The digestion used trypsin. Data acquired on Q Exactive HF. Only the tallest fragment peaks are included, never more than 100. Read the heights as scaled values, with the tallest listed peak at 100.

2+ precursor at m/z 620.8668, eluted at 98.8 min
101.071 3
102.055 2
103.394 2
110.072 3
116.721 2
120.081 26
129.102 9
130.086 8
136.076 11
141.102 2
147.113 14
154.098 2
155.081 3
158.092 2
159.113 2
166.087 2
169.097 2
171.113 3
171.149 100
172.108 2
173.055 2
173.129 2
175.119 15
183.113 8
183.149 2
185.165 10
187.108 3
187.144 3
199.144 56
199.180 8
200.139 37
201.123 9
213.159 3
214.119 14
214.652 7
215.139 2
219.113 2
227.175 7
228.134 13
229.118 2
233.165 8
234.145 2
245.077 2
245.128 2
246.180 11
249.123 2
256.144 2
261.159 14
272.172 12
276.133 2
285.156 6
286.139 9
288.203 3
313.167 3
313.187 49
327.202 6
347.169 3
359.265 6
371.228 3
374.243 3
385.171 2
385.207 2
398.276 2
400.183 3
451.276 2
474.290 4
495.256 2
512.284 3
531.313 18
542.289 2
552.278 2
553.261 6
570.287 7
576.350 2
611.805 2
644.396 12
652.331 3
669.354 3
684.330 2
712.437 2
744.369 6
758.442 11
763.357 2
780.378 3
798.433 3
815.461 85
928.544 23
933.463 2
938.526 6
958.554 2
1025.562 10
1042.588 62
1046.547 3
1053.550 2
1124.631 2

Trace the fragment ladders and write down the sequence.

The 2+ precursor at m/z 620.8668 corresponds to a neutral mass of 1239.719 Da.

y ladder, read from the C-terminal end, beginning with water plus a proton (19.018):
y1 147.113: +128.095 = K
y2 246.180: +99.067 = V
y3 359.265: +113.085 = L/I
y4 474.290: +115.025 = D
y5 531.313: +57.023 = G
y6 644.396: +113.083 = L/I
y7 758.442: +114.046 = N
y8 815.461: +57.019 = G
y9 928.544: +113.083 = L/I
y10 1042.588: +114.044 = N
From the end of the y ladder to the whole peptide (MH+): 198.14 = tentatively V + V

b series read N-terminus first; origin at a proton (1.007):
b2 199.144: +198.137 = tentatively V + V
b3 313.187: +114.043 = N

Combined: {198.137}NLGNLGDLVK. These steps give only the mass of each gap. Leu and Ile weigh the same, so both are written L.

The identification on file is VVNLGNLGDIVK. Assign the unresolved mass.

198.137 Da is VV, whose residues add up to 198.137.
Peptide mass: 1239.719 Da (calculated).

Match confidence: confident, 99%
Peak identities: [(129.102, "y1-H2O+"), (130.086, "y1-NH3+"), (147.113, "y1+"), (171.113, "internal LG"), (171.149, "a2+"), (173.055, "internal GD"), (185.165, "internal IV-CO"), (199.144, "b2+"), (200.139, "internal NL-CO"), (201.123, "internal DI-CO"), (213.159, "internal IV"), (214.119, "internal VN"), (228.134, "internal NL"), (229.118, "internal DI"), (246.180, "y2+"), (285.156, "internal NLG"), (286.139, "internal LGD"), (313.187, "b3+"), (327.202, "internal VNL"), (359.265, "y3+"), (385.207, "internal GDIV"), (400.183, "internal NLGD"), (474.290, "y4+"), (531.313, "y5+"), (644.396, "y6+"), (758.442, "y7+"), (798.433, "y8-NH3+"), (815.461, "y8+"), (928.544, "y9+"), (1025.562, "y10-NH3+"), (1042.588, "y10+"), (1124.631, "y11-NH3+")]